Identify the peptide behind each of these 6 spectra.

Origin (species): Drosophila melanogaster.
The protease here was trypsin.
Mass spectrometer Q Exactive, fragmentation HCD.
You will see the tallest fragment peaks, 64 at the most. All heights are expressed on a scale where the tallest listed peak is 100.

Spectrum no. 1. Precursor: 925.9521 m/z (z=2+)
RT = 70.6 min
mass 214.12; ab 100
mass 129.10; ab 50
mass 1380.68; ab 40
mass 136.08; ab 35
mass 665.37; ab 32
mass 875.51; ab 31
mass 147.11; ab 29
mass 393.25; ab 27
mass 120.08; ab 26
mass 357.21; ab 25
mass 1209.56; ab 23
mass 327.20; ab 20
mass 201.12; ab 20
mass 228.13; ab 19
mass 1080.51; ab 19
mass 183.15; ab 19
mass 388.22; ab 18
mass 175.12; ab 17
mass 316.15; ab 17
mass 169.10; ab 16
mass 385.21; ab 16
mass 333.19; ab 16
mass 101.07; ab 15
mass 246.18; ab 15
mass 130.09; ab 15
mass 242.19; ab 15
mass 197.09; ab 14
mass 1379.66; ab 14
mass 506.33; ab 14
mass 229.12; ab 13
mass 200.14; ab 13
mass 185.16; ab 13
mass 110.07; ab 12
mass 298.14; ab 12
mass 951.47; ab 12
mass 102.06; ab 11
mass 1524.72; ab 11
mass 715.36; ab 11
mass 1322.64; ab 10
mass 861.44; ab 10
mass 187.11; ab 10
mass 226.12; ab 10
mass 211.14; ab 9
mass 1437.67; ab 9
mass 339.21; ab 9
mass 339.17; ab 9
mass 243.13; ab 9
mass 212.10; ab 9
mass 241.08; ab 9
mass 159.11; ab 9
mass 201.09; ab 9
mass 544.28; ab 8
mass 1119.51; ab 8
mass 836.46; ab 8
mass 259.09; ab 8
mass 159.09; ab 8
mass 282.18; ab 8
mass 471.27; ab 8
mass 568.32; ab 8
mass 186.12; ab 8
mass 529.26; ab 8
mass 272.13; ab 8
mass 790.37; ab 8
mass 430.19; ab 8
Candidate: VNLSDLEEDDSQIFVK [almost certain, 99%]
Precursor error: -2.6 ppm; Measured neutral mass: 1849.890 Da
Fragment assignments: 214.12 [b_2]; 129.10 [y_1-H2O]; 147.11 [y_1]; 393.25 [y_3]; 120.08 [imm. F]; 1209.56 [y_10]; 327.20 [b_3]; 1080.51 [y_9]; 316.15 [internal-LSD]; 101.07 [imm. Q]; 246.18 [y_2]; 130.09 [y_1-NH3]; 197.09 [b_2-NH3]; 506.33 [y_4]; 298.14 [internal-LSD-H2O]; 951.47 [y_8]; 102.06 [imm. E]; 1524.72 [y_13]; 1322.64 [y_11]; 1437.67 [y_12]; 836.46 [y_7]; 186.12 [a_2]; 529.26 [b_5]; 430.19 [internal-NLSD]

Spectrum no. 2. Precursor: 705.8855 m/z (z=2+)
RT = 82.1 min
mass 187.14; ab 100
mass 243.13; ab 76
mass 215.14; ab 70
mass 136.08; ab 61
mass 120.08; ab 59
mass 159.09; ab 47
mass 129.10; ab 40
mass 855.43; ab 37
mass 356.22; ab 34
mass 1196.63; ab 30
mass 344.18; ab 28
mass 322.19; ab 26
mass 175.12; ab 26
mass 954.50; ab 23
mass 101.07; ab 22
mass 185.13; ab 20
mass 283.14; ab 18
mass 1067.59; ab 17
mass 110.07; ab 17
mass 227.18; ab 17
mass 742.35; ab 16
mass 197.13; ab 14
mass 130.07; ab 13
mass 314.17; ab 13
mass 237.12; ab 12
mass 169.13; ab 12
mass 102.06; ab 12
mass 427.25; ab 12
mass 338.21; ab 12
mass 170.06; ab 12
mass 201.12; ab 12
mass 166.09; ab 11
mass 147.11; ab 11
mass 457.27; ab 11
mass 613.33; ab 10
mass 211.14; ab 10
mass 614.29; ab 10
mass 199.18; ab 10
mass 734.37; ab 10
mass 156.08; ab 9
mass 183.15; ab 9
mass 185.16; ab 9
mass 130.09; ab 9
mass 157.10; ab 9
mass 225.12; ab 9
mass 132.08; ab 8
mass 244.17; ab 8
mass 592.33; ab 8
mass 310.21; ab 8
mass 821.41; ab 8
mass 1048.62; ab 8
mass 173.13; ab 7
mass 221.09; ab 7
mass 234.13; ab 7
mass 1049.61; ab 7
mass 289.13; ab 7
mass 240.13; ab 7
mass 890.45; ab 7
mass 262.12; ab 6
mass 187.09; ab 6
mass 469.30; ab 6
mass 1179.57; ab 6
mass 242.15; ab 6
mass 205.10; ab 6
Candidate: TIELVLQYFER [almost certain, 98%]
Precursor error: +0.7 ppm; Measured neutral mass: 1409.756 Da
Fragment assignments: 187.14 [a_2]; 243.13 [internal-IE]; 215.14 [b_2]; 136.08 [imm. Y]; 120.08 [imm. F]; 855.43 [y_6]; 356.22 [internal-IEL]; 1196.63 [y_9]; 344.18 [b_3]; 175.12 [y_1]; 954.50 [y_7]; 101.07 [imm. Q]; 1067.59 [y_8]; 742.35 [y_5]; 197.13 [b_2-H2O]; 102.06 [imm. E]; 338.21 [internal-IEL-H2O]; 457.27 [b_4]; 614.29 [y_4]; 225.12 [internal-IE-H2O]; 242.15 [internal-LQ]

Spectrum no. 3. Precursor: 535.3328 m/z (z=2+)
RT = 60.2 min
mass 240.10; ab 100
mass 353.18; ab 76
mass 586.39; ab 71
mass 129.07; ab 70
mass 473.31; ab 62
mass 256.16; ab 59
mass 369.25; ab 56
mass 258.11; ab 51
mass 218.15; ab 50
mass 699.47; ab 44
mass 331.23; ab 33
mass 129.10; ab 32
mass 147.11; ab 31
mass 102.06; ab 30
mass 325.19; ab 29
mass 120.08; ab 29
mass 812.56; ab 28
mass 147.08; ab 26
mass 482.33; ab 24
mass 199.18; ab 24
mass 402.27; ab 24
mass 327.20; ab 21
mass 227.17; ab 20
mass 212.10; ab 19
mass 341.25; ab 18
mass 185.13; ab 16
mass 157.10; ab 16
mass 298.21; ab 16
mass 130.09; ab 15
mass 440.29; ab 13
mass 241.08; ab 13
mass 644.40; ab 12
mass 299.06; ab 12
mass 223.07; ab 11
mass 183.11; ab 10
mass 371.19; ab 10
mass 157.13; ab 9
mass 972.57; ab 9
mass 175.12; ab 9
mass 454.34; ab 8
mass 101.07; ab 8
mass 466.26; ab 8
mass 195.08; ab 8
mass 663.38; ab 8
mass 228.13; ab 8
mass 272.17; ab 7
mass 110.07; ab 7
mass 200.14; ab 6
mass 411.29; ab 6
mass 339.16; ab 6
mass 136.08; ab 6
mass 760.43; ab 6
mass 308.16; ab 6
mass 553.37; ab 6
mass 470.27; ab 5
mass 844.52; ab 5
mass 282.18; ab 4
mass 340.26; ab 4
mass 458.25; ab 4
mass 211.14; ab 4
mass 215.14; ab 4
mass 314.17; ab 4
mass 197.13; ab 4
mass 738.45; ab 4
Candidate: EQLLIAAIAK [almost certain, 99%]
Precursor error: -3.0 ppm; Measured neutral mass: 1068.651 Da
Fragment assignments: 240.10 [b_2-H2O]; 353.18 [b_3-H2O]; 586.39 [y_6]; 473.31 [y_5]; 256.16 [internal-IAA]; 369.25 [internal-LIAA]; 258.11 [b_2]; 218.15 [y_2]; 699.47 [y_7]; 331.23 [y_3]; 129.10 [y_1-H2O]; 147.11 [y_1]; 102.06 [a_1]; 812.56 [y_8]; 199.18 [internal-LL-CO]; 402.27 [y_4]; 327.20 [internal-AAIA]; 227.17 [internal-LL]; 185.13 [internal-IA]; 298.21 [internal-LIA]; 130.09 [y_1-NH3]; 241.08 [b_2-NH3]; 371.19 [b_3]; 157.13 [internal-IA-CO]; 101.07 [imm. Q]; 466.26 [b_4-H2O]; 200.14 [y_2-H2O]; 411.29 [internal-LLIA]; 340.26 [internal-LLI]

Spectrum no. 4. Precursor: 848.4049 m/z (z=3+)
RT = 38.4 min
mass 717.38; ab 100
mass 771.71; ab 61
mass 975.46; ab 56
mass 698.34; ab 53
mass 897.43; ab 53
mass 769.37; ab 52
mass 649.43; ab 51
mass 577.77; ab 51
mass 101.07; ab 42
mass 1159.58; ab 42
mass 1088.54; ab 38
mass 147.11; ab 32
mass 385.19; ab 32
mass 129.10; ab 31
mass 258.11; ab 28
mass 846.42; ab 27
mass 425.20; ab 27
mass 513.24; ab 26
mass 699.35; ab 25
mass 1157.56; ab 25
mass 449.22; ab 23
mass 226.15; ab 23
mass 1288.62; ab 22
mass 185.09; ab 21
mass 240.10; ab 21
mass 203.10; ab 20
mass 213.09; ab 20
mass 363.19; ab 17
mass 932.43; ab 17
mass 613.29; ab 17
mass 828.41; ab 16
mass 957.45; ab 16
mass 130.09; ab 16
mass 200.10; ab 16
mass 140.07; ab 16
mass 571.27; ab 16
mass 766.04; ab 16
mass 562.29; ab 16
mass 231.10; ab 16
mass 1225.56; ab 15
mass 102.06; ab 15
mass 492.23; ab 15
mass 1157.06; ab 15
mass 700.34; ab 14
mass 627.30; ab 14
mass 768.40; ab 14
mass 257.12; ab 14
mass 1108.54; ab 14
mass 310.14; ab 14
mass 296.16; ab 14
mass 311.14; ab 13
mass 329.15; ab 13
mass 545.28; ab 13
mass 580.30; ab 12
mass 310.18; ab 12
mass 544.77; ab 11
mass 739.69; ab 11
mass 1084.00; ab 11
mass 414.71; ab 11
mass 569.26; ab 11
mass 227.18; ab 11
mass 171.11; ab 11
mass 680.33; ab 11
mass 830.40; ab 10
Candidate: ETPPTETTAAQQEALEEPKETDK [almost certain, 99%]
Precursor error: +0.2 ppm; Measured neutral mass: 2542.193 Da
Fragment assignments: 717.38 [y_6]; 771.71 [y_21 3+]; 975.46 [y_8]; 101.07 [imm. Q]; 1159.58 [y_10]; 1088.54 [y_9]; 147.11 [y_1]; 129.10 [y_1-H2O]; 846.42 [y_7]; 425.20 [b_4]; 1157.56 [y_21 2+ isotope]; 1288.62 [y_11]; 203.10 [a_2]; 213.09 [b_2-H2O]; 363.19 [y_3]; 828.41 [y_7-H2O]; 957.45 [y_8-H2O]; 130.09 [y_1-NH3]; 571.27 [internal-PKETD]; 231.10 [b_2]; 102.06 [a_1]; 492.23 [y_4]; 1157.06 [y_21 2+]; 627.30 [internal-PPTETT]; 1108.54 [y_20 2+]; 310.14 [b_3-H2O]; 296.16 [internal-TPP]; 311.14 [internal-QEA-H2O]; 329.15 [internal-QEA]; 545.28 [y_9 2+ isotope]; 580.30 [y_10 2+]; 544.77 [y_9 2+]; 414.71 [y_7-H2O 2+]

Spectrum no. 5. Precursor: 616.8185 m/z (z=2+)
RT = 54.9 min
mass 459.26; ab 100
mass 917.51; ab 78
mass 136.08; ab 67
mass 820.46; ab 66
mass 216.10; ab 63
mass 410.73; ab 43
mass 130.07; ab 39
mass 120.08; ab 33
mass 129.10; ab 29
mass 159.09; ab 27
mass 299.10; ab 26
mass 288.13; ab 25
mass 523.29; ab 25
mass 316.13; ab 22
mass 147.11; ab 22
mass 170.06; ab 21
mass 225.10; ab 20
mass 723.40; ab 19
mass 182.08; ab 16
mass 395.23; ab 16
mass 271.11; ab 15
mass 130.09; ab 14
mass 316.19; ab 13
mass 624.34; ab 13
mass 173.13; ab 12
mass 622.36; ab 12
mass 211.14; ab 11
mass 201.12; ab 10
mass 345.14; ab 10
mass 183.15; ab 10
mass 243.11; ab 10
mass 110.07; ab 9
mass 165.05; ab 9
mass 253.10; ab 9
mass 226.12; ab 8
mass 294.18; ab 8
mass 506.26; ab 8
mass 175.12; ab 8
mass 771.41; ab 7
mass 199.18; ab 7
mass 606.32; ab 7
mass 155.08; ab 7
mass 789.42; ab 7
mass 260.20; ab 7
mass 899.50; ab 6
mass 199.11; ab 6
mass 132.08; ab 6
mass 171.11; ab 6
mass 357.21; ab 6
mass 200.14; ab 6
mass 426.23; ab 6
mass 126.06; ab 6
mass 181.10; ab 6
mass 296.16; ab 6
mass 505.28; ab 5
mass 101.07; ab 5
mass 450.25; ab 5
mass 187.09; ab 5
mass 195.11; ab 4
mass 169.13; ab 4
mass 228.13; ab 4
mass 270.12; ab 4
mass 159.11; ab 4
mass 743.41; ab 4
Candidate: WEPPTVQTFK [almost certain, 99%]
Precursor error: -1.0 ppm; Measured neutral mass: 1231.622 Da
Fragment assignments: 459.26 [y_8 2+]; 917.51 [y_8]; 820.46 [y_7]; 410.73 [y_7 2+]; 120.08 [imm. F]; 129.10 [y_1-H2O]; 159.09 [imm. W]; 288.13 [a_2]; 523.29 [y_4]; 316.13 [b_2]; 147.11 [y_1]; 723.40 [y_6]; 395.23 [y_3]; 130.09 [y_1-NH3]; 624.34 [internal-PPTVQT]; 173.13 [internal-TV-CO]; 622.36 [y_5]; 201.12 [internal-TV]; 294.18 [y_2]; 506.26 [y_4-NH3]; 899.50 [y_8-H2O]; 199.11 [internal-PT]; 171.11 [internal-PT-CO]; 200.14 [internal-VQ-CO]; 426.23 [internal-PTVQ]; 181.10 [internal-PT-H2O]; 296.16 [internal-PPT]; 505.28 [y_4-H2O]; 101.07 [imm. Q]; 450.25 [y_8-H2O 2+]; 195.11 [internal-PP]; 228.13 [internal-VQ]

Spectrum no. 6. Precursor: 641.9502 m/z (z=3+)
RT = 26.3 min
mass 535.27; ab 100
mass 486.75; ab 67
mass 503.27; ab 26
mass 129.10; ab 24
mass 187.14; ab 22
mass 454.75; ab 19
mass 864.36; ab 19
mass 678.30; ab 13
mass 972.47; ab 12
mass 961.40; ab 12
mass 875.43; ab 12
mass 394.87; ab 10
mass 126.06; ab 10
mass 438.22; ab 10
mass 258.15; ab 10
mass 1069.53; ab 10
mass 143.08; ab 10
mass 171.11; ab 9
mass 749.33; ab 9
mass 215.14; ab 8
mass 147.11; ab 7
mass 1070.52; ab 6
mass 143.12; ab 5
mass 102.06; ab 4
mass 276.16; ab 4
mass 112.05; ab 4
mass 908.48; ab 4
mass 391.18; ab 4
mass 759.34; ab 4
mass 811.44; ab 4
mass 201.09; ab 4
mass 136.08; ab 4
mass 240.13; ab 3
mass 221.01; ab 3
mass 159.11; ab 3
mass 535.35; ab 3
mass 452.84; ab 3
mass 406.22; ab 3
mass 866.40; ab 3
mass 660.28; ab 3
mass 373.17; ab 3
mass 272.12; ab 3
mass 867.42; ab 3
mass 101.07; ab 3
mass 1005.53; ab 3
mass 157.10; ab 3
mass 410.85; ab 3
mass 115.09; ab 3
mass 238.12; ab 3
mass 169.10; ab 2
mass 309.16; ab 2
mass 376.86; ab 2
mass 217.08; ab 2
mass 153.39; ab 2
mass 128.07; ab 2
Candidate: VAEKDSESDVDAGTEDEK [almost certain, 99%]
Precursor error: +3.1 ppm; Measured neutral mass: 1922.829 Da
Fragment assignments: 129.10 [y_1-H2O]; 864.36 [y_8]; 678.30 [y_6]; 961.40 [b_9]; 258.15 [y_2-H2O]; 171.11 [b_2]; 749.33 [y_7]; 147.11 [y_1]; 143.12 [a_2]; 102.06 [imm. E]; 276.16 [y_2]; 391.18 [y_3]; 759.34 [b_7]; 660.28 [y_6-H2O]; 373.17 [y_3-H2O]